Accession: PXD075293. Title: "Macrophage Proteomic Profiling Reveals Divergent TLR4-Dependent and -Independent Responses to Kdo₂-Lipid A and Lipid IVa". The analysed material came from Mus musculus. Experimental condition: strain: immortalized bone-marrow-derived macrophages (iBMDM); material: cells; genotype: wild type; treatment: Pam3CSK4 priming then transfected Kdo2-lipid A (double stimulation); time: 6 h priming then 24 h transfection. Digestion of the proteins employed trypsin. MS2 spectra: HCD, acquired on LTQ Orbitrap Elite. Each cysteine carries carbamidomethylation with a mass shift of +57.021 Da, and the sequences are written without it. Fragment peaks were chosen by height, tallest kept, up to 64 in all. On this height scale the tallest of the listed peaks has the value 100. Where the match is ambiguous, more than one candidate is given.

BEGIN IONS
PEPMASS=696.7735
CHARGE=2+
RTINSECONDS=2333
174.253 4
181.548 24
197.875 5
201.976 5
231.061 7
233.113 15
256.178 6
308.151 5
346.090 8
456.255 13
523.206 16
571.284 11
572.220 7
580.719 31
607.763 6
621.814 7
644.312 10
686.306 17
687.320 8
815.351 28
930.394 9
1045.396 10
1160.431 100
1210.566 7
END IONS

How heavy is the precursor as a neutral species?
1391.532 Da, the result of (m/z minus 1.00728) times 2.

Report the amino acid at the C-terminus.
Aspartate, written D.

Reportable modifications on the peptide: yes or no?
No, none.

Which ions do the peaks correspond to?
233.113 (y(2) +VD), 256.178 (b(2) +RV), 456.255 (b(4) +AE), 571.284 (b(5) +D), 686.306 (b(6) +D), 815.351 (b(7) +E), 1045.396 (b(9) +DD), 523.206 (b(9)^2), 1160.431 (b(10) +D), 580.719 (b(10)^2), 231.061 (internal DD), 346.090 (internal DDD)

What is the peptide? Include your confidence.
RVAEDDEDDDVD (prob. 99%)

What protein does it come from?
Prothymosin alpha (Ptma, P26350), residues 90 to 101; it is shared, with other genes numbering 1.

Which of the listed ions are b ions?
b2, b4, b5, b6, b7, b9 and b10.

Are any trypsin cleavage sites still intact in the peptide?
The enzyme failed to cut after R1, giving a count of 1.

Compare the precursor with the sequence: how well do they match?
The deviation from the calculated m/z of 696.7735 is 0.0 ppm.